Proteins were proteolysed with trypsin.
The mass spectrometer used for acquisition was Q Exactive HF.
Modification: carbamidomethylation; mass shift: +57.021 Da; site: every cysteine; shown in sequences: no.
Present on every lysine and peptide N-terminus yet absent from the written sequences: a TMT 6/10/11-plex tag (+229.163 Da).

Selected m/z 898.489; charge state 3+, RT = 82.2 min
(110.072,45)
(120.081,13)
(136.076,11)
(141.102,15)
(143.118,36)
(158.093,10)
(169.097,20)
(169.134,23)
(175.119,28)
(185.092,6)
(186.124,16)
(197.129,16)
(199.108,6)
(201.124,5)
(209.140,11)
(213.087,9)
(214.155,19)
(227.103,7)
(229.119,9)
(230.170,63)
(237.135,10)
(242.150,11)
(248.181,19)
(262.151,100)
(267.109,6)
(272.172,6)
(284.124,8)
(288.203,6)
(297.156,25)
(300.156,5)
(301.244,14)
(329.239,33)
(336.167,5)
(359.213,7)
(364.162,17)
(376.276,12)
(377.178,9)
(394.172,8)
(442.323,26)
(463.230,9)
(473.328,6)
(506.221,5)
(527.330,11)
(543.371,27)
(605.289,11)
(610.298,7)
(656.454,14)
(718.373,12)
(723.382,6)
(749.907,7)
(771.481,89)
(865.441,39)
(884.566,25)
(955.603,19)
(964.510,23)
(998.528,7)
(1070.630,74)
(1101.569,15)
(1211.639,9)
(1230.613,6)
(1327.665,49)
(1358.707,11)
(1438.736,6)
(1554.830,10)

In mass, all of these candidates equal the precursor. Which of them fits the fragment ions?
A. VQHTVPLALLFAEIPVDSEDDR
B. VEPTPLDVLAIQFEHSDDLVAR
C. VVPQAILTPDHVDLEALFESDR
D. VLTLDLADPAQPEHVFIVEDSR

D

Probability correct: 0.90
Assignments: 110.072 immonium H | 120.081 immonium F | 141.102 int(PA-CO) | 158.093 y1-NH3 | 169.097 int(PA) | 175.119 y1 | 185.092 int(DP-CO) | 199.108 int(PE-CO) | 201.124 int(LD-CO) | 209.140 int(HV-CO) | 213.087 int(DP) | 227.103 int(PE) | 229.119 int(LD) | 230.170 whole tag | 237.135 int(HV) | 262.151 y2 | 267.109 int(EH) | 284.124 int(ADP) | 297.156 int(PAQ) | 300.156 int(DLA) | 301.244 a1 | 329.239 b1 | 364.162 int(PEH) | 377.178 y3 | 442.323 b2 | 463.230 int(PEHV) | 506.221 y4 | 543.371 b3 | 605.289 y5 | 610.298 int(PEHVF) | 656.454 b4 | 718.373 y6 | 723.382 int(PEHVFI) | 771.481 b5 | 865.441 y7 | 884.566 b6 | 955.603 b7 | 964.510 y8 | 1070.630 b8 | 1101.569 y9 | 1230.613 y10 | 1327.665 y11